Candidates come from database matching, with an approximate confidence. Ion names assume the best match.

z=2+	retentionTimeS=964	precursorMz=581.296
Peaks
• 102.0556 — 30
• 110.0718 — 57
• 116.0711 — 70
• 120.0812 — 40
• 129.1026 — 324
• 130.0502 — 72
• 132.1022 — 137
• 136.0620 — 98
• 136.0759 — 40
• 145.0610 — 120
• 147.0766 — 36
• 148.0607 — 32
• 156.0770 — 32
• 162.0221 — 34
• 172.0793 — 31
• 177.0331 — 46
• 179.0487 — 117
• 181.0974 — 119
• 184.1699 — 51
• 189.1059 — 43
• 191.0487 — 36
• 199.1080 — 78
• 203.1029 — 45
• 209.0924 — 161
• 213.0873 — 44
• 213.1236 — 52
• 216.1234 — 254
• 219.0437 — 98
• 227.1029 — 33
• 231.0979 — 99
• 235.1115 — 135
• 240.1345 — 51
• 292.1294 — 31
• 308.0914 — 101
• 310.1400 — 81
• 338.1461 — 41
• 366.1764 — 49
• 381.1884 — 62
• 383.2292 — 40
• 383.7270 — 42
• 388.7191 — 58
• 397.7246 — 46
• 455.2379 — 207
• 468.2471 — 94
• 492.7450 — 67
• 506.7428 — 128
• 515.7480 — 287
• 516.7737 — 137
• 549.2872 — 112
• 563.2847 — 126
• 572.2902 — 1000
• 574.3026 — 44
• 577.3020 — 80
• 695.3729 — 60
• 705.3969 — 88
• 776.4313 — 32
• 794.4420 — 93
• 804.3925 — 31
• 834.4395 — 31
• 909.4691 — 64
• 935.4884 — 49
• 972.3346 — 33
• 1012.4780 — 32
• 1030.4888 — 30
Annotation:
m/z 132.10: y1 +I
m/z 235.11: y2 +C
m/z 577.30: y5 +KVD
m/z 705.40: y6 +K
m/z 834.44: y7 +E
m/z 935.49: y8 +T
m/z 468.25: y8^2+
m/z 516.77: y9^2+ +P
m/z 227.10: b2 +EP
m/z 1030.49: b9
m/z 515.75: b9^2+
m/z 209.09: b2-H2O
m/z 310.14: b3-H2O
m/z 695.37: b6-H2O
m/z 794.44: b7-H2O
m/z 397.72: b7-H2O^2+
m/z 909.47: b8-H2O
m/z 455.24: b8-H2O^2+
m/z 1012.48: b9-H2O
m/z 506.74: b9-H2O^2+
m/z 102.06: a1
m/z 199.11: a2
m/z 572.29: prec-H2O^2+
m/z 191.05: int. DC-CO
m/z 203.10: int. TE-CO
m/z 213.09: int. TE-H2O
m/z 219.04: int. DC
m/z 231.10: int. TE
Leading candidate: EPTEKKVDCI, firm, 99%
Formula: C49H84N12O18S
Intensity explained: 57%
Cleavages seen: 7 of 9
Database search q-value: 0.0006
Protein: N(4)-(beta-N-acetylglucosaminyl)-L-asparaginase (Aga, Q64191)
Location: 337-346
Protein's organism: Mus musculus
Order taken from the database: K6-D8

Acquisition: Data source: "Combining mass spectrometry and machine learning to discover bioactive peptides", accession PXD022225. The specimen is from Mus musculus. Protease digestion: not performed. These are HCD spectra.